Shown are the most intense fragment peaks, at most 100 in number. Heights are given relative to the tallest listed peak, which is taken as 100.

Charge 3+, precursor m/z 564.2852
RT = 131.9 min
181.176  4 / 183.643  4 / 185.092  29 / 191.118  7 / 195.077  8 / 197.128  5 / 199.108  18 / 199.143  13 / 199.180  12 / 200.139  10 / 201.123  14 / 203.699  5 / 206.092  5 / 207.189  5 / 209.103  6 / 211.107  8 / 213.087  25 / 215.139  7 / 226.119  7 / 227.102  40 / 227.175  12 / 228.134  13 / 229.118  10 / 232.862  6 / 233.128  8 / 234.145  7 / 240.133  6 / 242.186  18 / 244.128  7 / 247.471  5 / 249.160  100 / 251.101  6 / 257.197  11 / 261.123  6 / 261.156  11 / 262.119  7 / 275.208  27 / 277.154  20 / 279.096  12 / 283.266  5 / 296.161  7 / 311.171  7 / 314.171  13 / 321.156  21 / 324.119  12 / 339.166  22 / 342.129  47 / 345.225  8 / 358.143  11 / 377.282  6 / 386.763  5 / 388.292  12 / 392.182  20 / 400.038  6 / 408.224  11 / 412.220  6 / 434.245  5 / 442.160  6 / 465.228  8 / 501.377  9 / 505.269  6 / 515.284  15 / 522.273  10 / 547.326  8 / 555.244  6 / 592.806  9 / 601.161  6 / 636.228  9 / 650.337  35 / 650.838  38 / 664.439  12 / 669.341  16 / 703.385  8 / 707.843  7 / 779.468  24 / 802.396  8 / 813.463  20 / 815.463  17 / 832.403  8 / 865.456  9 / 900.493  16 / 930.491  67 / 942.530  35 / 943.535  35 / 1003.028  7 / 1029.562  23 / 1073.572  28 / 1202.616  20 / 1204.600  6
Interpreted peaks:
ion	m/z
a2	249.160
int DPE	342.129
y10^2+ isotope	650.838
y10^2+	650.337
y7 isotope	943.535
y7	942.530
y8	1073.572
y2	275.208
y6	779.468
b3	392.182
b2	277.154
y9	1202.616
y3	388.292
int DPE-H2O	324.119
y5	664.439
y2-H2O	257.197
int PEM	358.143
y4	501.377
y9-H2O^2+	592.806
y11^2+	707.843
int YDYL	555.244
int YDY	442.160
int DYLL	505.269
Top hit: YIDPEMYDYLLKK
Assignment confidence: firm
Modifications: none; Molecular formula: C80H119N15O23S; Bond coverage: 10 of 12; Protein's organism: Chlorobaculum tepidum; Precursor neutral mass: 1689.834 Da; Order not shown by the fragments: Y1-I2

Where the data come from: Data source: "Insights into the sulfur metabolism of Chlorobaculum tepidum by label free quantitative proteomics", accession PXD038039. The sample is from Chlorobaculum tepidum TLS. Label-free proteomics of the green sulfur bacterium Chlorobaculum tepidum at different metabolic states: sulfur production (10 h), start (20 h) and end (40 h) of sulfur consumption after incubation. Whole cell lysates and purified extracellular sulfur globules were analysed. Enzyme: trypsin. Ion dissociation was performed by HCD.